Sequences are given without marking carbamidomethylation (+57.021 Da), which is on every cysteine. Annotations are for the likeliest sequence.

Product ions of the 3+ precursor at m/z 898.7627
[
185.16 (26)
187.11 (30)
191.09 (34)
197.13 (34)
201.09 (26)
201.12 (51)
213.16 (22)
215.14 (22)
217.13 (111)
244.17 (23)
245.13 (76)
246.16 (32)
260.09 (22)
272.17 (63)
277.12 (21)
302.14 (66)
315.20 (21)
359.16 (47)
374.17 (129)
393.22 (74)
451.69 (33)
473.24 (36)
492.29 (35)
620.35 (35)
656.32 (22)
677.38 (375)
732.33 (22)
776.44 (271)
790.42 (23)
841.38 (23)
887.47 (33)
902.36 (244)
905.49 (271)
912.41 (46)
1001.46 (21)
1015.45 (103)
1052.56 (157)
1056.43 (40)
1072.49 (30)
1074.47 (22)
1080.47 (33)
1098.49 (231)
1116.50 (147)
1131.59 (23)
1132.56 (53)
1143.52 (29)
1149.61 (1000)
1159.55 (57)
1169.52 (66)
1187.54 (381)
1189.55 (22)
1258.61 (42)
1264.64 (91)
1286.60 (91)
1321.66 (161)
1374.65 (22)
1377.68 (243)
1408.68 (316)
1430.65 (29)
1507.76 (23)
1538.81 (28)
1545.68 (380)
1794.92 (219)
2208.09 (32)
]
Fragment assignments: 246.16 y2, 393.22 y3, 492.29 y4, 620.35 y5, 677.38 y6, 776.44 y7, 905.49 y8, 1052.56 y9, 1149.61 y10, 1264.64 y11, 1321.66 y12, 1408.68 y13, 1507.76 y14, 902.36 b7, 451.69 b7^2+, 1015.45 b8, 1116.50 b9, 1187.54 b10, 1286.60 b11, 1430.65 b13, 1545.68 b14, 887.47 y8-H2O, 1131.59 y10-H2O, 1098.49 b9-H2O, 1169.52 b10-H2O, 1159.55 a10, 1258.61 a11, 187.11 internal VS, 197.13 internal IT-H2O, 215.14 internal IT, 217.13 internal PF-CO, 245.13 internal PF, 260.09 internal SGD, 359.16 internal VSGD, 374.17 internal PFE, 473.24 internal PFEV
Best match: WADREEDITAVSGDPFEVGQVFAR (prob. 98%)
Modifications: none
Precursor mass error: -2.2 ppm
Intensity explained: 80%
Bond coverage: 16 of 23
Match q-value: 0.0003
From protein: NYN domain protein (SRIMR7_30740, A0ABY3Z8W1)

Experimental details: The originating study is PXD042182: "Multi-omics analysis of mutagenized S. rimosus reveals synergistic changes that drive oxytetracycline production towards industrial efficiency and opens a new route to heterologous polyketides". Taxon: Streptomyces rimosus subsp. rimosus. Sample details: material: cells. Protein digestion was performed with trypsin. Source instrument: Q Exactive HF. Processing: isotope clusters collapsed and converted to charge 1; other peaks left as measured.